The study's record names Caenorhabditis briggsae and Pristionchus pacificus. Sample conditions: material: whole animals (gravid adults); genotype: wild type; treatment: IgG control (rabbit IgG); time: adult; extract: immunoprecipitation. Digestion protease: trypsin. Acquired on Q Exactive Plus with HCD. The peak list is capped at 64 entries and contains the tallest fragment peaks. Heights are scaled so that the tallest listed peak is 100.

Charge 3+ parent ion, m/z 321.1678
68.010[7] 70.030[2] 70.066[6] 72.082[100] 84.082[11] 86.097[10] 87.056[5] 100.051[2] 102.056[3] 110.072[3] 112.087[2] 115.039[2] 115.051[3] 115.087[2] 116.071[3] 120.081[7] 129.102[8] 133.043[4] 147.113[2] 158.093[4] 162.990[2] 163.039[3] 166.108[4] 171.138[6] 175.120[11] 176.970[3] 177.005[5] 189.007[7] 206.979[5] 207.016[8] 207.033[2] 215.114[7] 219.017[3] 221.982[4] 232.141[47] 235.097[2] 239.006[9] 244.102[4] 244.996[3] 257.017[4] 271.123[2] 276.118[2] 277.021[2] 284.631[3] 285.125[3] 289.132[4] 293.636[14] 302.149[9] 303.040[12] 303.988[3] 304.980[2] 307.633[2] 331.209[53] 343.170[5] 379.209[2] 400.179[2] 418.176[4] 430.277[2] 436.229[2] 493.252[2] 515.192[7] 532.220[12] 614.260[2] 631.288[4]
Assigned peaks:
ion	m/z
y1	175.12
y2	232.14
y3	331.21
y3++	166.11
y4	430.28
b2	289.13
b3	418.18
b4	532.22
b5	631.29
y1-NH3	158.09
y2-NH3	215.11
b2-H2O	271.12
b4-NH3	515.19
b5-NH3	614.26
b5-NH3++	307.63
a1	133.04
Imm-V	72.08
Imm-K-NH3	84.08
Imm-N	87.06
Imm-E	102.06
Imm-R-NH3	112.09
Proposed peptides:
#1 C[Carbamidomethyl]KENVVGR [0.99]
Molecular formula: C38H68N14O13S
Theoretical neutral mass: 960.4811 Da
Share of listed intensity explained: 61%
Cleavages seen: 6 of 7
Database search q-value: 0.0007
Protein: Uncharacterized protein (WBGene00104946, A0A8R1YFW3)
Position in protein: 1570-1577
Measured neutral mass: 960.482 Da
Order not fixed by the main ion series: C1-K2